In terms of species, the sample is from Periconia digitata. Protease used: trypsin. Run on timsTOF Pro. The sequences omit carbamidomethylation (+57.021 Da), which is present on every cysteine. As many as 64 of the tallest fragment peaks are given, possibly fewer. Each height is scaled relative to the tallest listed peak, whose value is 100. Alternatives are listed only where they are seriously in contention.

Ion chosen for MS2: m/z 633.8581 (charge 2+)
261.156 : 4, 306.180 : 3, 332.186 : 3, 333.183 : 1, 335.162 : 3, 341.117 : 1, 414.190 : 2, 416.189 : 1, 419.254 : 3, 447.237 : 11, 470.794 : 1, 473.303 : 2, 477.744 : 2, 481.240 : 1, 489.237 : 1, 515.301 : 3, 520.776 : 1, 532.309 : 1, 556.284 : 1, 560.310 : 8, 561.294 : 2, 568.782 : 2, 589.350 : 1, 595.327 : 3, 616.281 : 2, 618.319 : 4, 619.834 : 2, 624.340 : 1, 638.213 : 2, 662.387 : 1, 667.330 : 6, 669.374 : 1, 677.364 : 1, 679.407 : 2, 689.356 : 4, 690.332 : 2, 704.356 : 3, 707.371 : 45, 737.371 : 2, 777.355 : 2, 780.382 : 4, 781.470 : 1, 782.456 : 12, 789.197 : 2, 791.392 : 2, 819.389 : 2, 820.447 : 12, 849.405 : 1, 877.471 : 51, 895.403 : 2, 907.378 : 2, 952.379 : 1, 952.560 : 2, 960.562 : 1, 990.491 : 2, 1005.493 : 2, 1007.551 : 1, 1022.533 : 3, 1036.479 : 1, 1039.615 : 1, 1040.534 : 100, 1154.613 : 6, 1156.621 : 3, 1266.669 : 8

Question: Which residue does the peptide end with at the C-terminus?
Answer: K, lysine.

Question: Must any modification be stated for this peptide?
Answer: No.

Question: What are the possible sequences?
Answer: IIYGIFLDANK
How sure: confident, 99%

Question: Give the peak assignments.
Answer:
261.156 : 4 y2+, 306.180 : 3 n/a, 332.186 : 3 n/a, 333.183 : 1 n/a, 335.162 : 3 n/a, 341.117 : 1 n/a, 414.190 : 2 n/a, 416.189 : 1 n/a, 419.254 : 3 n/a, 447.237 : 11 n/a, 470.794 : 1 n/a, 473.303 : 2 n/a, 477.744 : 2 n/a, 481.240 : 1 int(YGIF), 489.237 : 1 n/a, 515.301 : 3 n/a, 520.776 : 1 y9++, 532.309 : 1 n/a, 556.284 : 1 n/a, 560.310 : 8 y5+, 561.294 : 2 n/a, 568.782 : 2 n/a, 589.350 : 1 n/a, 595.327 : 3 n/a, 616.281 : 2 n/a, 618.319 : 4 n/a, 619.834 : 2 n/a, 624.340 : 1 n/a, 638.213 : 2 n/a, 662.387 : 1 n/a, 667.330 : 6 n/a, 669.374 : 1 n/a, 677.364 : 1 n/a, 679.407 : 2 n/a, 689.356 : 4 y6-H2O+, 690.332 : 2 y6-NH3+, 704.356 : 3 n/a, 707.371 : 45 y6+, 737.371 : 2 n/a, 777.355 : 2 n/a, 780.382 : 4 n/a, 781.470 : 1 n/a, 782.456 : 12 n/a, 789.197 : 2 n/a, 791.392 : 2 n/a, 819.389 : 2 n/a, 820.447 : 12 y7+, 849.405 : 1 n/a, 877.471 : 51 y8+, 895.403 : 2 n/a, 907.378 : 2 n/a, 952.379 : 1 n/a, 952.560 : 2 n/a, 960.562 : 1 n/a, 990.491 : 2 n/a, 1005.493 : 2 n/a, 1007.551 : 1 n/a, 1022.533 : 3 y9-H2O+, 1036.479 : 1 n/a, 1039.615 : 1 n/a, 1040.534 : 100 y9+, 1154.613 : 6 n/a, 1156.621 : 3 n/a, 1266.669 : 8 n/a